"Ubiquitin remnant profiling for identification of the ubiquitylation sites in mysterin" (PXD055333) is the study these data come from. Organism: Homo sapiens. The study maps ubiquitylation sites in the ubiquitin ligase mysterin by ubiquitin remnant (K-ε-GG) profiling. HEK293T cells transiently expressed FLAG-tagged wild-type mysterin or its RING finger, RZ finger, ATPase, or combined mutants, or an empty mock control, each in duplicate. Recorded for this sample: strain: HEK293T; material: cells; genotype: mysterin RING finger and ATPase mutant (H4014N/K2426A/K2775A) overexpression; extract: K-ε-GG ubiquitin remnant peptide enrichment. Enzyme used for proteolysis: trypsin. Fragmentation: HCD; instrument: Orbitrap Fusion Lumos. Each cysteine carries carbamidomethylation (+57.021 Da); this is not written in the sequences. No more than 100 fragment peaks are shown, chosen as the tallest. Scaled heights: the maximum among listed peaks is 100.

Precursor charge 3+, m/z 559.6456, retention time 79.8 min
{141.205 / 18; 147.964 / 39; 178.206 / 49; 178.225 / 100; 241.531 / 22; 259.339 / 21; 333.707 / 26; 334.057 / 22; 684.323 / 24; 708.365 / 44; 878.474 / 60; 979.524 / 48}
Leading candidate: IEIQTLTGLFK[GG]GDK 45% or IEIQTLTGLFKGDK[GG] 10%
Localization is not certain.
Explained peaks (top candidate):
y5 708.365
y7 878.474
y8 979.524